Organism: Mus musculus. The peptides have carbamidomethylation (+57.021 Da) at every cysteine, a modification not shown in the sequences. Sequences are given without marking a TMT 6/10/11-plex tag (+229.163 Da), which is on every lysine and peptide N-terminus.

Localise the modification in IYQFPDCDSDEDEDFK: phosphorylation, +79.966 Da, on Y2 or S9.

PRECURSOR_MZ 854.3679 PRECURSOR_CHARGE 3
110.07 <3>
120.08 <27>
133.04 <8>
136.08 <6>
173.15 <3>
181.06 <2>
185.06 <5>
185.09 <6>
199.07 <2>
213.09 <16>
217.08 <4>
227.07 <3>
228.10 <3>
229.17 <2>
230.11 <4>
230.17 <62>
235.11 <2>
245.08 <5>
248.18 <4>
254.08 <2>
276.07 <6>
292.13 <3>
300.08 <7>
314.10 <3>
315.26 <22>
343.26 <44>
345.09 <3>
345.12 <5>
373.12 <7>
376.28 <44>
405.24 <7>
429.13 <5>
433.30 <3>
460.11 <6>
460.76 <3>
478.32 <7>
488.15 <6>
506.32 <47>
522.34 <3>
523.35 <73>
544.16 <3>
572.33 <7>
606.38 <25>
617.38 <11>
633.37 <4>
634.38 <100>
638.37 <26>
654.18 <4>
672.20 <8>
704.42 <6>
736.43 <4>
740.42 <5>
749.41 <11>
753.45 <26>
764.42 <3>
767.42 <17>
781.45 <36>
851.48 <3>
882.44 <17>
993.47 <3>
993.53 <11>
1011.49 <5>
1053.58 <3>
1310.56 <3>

Putting the modification on S9 matches b3+ at 634.38, b4+ at 781.45 and b6+ at 993.53; putting it on Y2 does not. site: S9 | peptide: IYQFPDCDS[Phospho]DEDEDFK.

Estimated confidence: secure, 99%
Ion assignments: immonium F at 120.08; immonium C(cam) at 133.04; immonium Y at 136.08; internal PD-CO at 185.09; internal PD at 213.09; internal DE-CO at 217.08; internal DE-H2O at 227.07; intact tag at 230.17; internal DE at 245.08; internal DC at 276.07; internal YQ at 292.13; a1+ at 315.26; b1+ at 343.26; internal PDC at 373.12; y1+ at 376.28; a2+ at 478.32; internal PDCD at 488.15; b2+ at 506.32; y2+ at 523.35; a3+ at 606.38; b3+ at 634.38; y3+ at 638.37; y4-H2O+ at 749.41; a4+ at 753.45; b4-NH3+ at 764.42; y4+ at 767.42; b4+ at 781.45; y5+ at 882.44; y6-H2O+ at 993.47; b6+ at 993.53; y6+ at 1011.49; y9-H3PO4+ at 1310.56